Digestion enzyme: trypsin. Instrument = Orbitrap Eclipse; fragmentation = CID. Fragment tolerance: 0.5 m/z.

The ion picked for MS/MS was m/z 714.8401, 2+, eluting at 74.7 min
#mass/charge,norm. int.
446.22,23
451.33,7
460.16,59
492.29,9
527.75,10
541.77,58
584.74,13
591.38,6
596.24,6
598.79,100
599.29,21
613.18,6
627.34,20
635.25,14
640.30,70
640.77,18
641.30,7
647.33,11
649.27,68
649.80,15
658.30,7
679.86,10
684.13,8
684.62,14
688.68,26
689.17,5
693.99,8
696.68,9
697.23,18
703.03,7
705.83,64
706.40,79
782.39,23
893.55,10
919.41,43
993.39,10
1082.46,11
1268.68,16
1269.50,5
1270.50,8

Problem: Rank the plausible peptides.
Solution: [TMTpro]-MC[Carbamidomethyl]WHYNTL, probability 99%

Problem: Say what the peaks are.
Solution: y5 = 647.33, y7 = 993.39, b2 = 596.24, b3 = 782.39, b4 = 919.41, b4²⁺ = 460.16, b5 = 1082.46, b5²⁺ = 541.77, b6²⁺ = 598.79, b7²⁺ = 649.27, y4-H2O = 492.29, b4-H2O²⁺ = 451.33, parent-H2O²⁺ = 705.83

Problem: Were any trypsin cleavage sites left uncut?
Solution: Count: 0.

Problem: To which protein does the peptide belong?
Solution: Amine oxidase (KY5_6313, A0A291QHY4), residues 68 to 75.

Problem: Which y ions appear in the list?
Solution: y5 and y7.

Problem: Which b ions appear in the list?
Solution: b2, b3, b4, b5, b6 and b7.